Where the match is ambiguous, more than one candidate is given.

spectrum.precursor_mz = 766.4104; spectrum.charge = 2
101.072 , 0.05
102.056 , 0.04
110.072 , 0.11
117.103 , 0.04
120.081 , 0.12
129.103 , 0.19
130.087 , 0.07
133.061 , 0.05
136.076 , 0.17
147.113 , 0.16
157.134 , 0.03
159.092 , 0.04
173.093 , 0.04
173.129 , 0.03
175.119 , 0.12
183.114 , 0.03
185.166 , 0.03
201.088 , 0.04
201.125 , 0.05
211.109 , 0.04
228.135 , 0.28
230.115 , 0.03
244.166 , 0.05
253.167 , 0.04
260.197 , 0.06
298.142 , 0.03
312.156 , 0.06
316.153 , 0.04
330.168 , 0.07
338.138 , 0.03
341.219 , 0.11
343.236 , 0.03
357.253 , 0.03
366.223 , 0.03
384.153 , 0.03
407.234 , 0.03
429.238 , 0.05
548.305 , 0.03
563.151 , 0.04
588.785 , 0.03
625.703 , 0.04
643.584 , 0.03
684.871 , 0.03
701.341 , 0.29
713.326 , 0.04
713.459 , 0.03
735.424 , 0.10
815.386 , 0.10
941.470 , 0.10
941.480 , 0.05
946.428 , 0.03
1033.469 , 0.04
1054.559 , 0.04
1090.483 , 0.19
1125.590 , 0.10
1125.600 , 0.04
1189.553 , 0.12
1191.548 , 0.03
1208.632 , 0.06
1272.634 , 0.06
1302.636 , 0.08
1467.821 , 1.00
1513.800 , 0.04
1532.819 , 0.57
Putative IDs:
1. LRQGVEEELAM(+15.99)LK	good
Formula: C65H114N18O22S | Intensity explained: 18% | Backbone bonds with an ion: 5 of 12 | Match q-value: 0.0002 | Protein's organism: Trypanosoma brucei | Observed mass: 1530.806 Da | Stretches of unproven order: L1-E8
Annotation:
  101.072 imm Q
  102.056 imm E
  129.103 y1-H2O
  130.087 y1-NH3
  147.113 y1
  253.167 b2-NH3
  260.197 y2
  343.236 y3-CH4SO
  407.234 y3
  941.470 b8
  1054.559 b9
  1125.590 b10
  1208.632 b11-CH4SO
  1272.634 b11

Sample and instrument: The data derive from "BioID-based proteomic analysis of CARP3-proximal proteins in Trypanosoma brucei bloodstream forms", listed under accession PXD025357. Sample from Trypanosoma brucei. Proteolysis: trypsin. Recorded on Q Exactive. Fragments with a clear isotope pattern were recalculated as singly charged ions.